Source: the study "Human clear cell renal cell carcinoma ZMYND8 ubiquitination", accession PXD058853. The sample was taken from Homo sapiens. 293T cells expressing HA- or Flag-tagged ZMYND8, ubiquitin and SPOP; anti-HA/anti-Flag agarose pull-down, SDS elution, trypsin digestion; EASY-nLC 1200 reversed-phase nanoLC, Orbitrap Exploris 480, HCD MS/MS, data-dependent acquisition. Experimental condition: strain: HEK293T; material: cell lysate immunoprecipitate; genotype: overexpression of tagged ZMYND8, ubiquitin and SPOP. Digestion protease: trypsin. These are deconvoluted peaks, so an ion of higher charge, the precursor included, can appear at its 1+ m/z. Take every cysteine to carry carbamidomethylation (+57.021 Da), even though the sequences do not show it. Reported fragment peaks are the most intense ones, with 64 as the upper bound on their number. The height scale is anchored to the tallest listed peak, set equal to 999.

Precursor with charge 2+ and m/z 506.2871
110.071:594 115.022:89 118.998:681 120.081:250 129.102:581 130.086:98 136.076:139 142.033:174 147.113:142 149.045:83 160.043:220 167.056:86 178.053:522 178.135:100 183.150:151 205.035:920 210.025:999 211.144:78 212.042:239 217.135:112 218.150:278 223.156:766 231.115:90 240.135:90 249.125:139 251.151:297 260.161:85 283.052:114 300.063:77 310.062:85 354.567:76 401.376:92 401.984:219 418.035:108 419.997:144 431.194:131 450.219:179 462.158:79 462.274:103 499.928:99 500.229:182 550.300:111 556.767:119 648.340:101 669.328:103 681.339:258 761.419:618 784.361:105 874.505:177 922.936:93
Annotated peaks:
110.071: imm(H)
129.102: y1-H2O
130.086: y1-NH3
147.113: y1
218.150: y2
223.156: a2
251.151: b2
431.194: internal LADM
462.274: y4
550.300: b5
648.340: y6
681.339: b6
761.419: y7
874.505: y8
Potential peptides:
- HILADMIAK: high, 99%
Elemental formula: C45H78N12O12S
Calculated mass: 1010.5583 Da
Precursor mass error: +1.3 ppm
Intensity explained: 37%
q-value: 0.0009
Measured neutral mass: 1010.560 Da
Peptide ends: one end was not made by the enzyme